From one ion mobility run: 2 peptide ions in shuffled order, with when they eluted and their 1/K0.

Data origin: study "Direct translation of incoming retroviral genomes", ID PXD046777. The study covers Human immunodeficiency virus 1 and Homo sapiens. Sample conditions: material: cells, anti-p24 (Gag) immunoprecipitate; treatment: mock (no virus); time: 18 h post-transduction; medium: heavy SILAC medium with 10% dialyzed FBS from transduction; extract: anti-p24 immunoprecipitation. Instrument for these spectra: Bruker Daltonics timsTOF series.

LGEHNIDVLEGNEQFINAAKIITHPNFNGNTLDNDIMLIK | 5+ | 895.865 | 36.8 min | 1.051
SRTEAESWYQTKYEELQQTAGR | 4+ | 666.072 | 20.0 min | 0.917